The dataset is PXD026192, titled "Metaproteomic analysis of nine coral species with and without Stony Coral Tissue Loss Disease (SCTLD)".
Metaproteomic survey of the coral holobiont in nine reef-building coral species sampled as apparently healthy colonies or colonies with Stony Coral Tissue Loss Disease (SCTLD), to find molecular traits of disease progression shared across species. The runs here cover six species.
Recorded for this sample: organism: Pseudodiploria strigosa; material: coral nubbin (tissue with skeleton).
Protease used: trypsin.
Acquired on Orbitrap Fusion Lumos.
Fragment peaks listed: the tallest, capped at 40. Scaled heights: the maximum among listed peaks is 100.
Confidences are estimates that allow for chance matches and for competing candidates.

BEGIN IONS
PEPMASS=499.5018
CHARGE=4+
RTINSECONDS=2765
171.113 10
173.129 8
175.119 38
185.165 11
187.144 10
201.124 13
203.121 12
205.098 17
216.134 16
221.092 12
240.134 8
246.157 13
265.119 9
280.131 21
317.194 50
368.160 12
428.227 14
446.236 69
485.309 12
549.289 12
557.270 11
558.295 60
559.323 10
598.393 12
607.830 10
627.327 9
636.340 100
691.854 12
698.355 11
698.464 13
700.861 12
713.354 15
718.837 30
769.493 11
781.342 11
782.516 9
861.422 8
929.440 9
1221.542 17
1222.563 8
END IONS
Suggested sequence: SKYESEGVARAEELEAAR
Confidence in the match: 50%
Other possibilities: SKYESEGVARAEEIEAAR (confidence 50%)
Peak identities for the first candidate: int VA 171.113; y1 175.119; b2 216.134; y2 246.157; y3 317.194; y4-18 428.227; y4 446.236; y10-18^2 549.289; y10^2 558.295; y5 559.323; y11^2 607.830; y12^2 636.340; y13-18^2 691.854; y13^2 700.861; b13^2 718.837; b7 781.342